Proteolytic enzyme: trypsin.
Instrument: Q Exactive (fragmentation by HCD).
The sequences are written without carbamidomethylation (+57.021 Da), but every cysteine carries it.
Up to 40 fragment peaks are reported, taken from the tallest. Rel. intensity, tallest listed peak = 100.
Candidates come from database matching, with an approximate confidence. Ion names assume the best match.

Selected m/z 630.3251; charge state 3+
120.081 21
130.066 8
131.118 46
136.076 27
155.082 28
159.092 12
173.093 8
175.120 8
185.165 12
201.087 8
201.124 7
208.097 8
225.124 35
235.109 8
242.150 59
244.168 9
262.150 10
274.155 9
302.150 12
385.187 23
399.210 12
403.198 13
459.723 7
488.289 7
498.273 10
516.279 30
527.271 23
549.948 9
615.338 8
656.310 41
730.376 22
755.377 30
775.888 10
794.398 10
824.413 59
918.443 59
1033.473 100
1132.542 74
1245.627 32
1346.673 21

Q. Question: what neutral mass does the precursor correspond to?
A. 1887.953 Da [(m/z − 1.00728) × 3].

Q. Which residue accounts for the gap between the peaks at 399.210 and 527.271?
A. The observed gap, 128.061, agrees with the residue mass of glutamine (Q), 128.059.

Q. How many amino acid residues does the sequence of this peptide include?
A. It contains 16 residues.

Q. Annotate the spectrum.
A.
175.120: y1+ +R
262.150: y2+ +S
399.210: y3+ +H
527.271: y4+ +Q
656.310: y5+ +E
755.377: y6+ +V
918.443: y7+ +Y
459.723: y7++
1033.473: y8+ +D
1132.542: y9+ +V
1245.627: y10+ +L
1346.673: y11+ +T
775.888: y13++ +GF
824.413: y14++ +P
549.948: y14+++
242.150: b2+ +LQ
225.124: b2-NH3+
155.082: int. PG
302.150: int. PGF
403.198: int. PGFT
516.279: int. PGFTL
120.081: F immonium
136.076: Y immonium

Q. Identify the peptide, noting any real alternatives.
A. LQPGFTLVDYVEQHSR
Probability correct: 99%